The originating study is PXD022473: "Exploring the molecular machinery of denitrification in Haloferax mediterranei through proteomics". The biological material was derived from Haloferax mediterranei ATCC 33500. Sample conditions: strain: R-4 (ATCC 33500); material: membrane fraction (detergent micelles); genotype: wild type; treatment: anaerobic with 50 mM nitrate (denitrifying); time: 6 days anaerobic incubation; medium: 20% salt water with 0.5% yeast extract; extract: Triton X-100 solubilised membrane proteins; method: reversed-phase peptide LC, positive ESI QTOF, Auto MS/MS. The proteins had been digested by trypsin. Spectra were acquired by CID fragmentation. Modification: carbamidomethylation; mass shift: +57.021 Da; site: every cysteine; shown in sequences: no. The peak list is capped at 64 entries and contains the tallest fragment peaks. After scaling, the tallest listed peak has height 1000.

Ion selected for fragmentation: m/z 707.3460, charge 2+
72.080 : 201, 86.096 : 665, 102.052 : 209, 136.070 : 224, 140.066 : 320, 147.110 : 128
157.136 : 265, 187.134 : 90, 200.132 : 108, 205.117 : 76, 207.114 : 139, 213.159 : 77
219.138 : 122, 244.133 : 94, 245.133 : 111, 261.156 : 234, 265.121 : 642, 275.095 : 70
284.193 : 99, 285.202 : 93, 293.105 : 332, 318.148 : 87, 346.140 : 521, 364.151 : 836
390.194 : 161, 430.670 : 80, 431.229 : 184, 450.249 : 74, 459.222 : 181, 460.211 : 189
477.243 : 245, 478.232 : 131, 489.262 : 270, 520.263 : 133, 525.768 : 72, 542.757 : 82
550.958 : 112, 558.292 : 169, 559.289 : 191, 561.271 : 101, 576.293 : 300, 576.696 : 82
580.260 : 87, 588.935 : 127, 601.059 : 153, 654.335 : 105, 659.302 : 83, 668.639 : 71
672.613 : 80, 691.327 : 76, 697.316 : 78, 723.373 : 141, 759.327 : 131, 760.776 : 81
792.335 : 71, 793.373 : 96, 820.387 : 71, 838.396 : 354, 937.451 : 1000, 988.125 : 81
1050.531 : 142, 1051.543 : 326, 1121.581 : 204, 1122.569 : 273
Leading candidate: EYAIVDFSVENK
ID confidence: 0.99
Elemental formula: C64H96N14O22; Calculated monoisotopic mass: 1412.6824 Da; Cleavages seen: 10 of 11; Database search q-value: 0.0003; Source protein: DUF4352 domain-containing protein (HFX_0588, I3R253); Order taken from the database: E1-Y2
Peak identities: imm. V = 72.080, imm. L/I = 86.096, a1 = 102.052, y1 = 147.110, internal IV = 213.159, y2-17 = 244.133, y2 = 261.156, a2 = 265.121, b2-18 = 275.095, internal AIV = 284.193, b3-18 = 346.140, b3 = 364.151, y3 = 390.194, b4-18 = 459.222, b4 = 477.243, y4 = 489.262, y9^2 = 525.768, b5-18 = 558.292, b5 = 576.293, b6 = 691.327, y6 = 723.373, b7-18 = 820.387, b7 = 838.396, y8 = 937.451, y9 = 1050.531, y10 = 1121.581